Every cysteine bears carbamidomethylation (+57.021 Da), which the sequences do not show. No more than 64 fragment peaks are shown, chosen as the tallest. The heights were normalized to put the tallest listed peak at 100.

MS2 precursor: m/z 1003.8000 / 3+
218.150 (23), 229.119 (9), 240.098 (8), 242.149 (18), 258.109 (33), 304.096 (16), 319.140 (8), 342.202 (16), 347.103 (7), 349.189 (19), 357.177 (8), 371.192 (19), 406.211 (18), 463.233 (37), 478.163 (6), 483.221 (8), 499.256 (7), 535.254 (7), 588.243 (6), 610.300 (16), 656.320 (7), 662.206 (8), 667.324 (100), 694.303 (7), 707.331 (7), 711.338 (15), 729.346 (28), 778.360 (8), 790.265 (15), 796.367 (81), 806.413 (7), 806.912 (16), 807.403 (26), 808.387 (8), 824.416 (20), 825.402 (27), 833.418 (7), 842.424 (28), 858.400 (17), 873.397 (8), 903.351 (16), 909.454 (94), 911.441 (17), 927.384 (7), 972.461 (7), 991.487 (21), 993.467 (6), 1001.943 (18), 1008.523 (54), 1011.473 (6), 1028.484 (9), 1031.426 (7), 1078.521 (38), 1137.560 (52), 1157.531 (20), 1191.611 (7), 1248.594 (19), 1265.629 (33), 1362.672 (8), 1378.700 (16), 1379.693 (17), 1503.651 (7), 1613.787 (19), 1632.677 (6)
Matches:
  LDLNGN(+0.98)TLGEEGCEQLQEVLEGFNMAK, favoured
  LDLN(+0.98)GNTLGEEGCEQLQEVLEGFNMAK, outside chance
The peaks do not settle the modification site.
From protein: Ran GTPase-activating protein 1 (RANGAP1, P46060); Position in protein: 326-352; Neutral mass: 3008.378 Da
Fragment annotation for the first candidate: 218.150 y2 +AK, 349.189 y3 +M, 463.233 y4 +N, 610.300 y5 +F, 667.324 y6 +G, 796.367 y7 +E, 909.454 y8 +L, 1008.523 y9 +V, 1137.560 y10 +E, 1265.629 y11 +Q, 1378.700 y12 +L, 229.119 b2 +LD, 342.202 b3 +L, 729.346 b7, 842.424 b8 +L, 1028.484 b10 +GE, 1157.531 b11 +E, 778.360 y7-H2O, 991.487 y9-NH3, 1248.594 y11-NH3, 711.338 b7-H2O, 824.416 b8-H2O, 825.402 b8-NH3, 1011.473 b10-NH3, 240.098 int. EQ-H2O, 242.149 int. QL, 258.109 int. EQ, 319.140 int. GFN, 347.103 int. EGC, 357.177 int. QEV, 371.192 int. EQL, 1379.693 y12 iso1

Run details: The sample was sourced from Homo sapiens. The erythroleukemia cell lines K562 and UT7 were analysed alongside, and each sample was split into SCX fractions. Sample details: material: cord blood-derived erythroid cells; fraction: SCX fraction 2; method: Q Exactive, label-free. Digestion of the proteins employed trypsin. These are HCD spectra.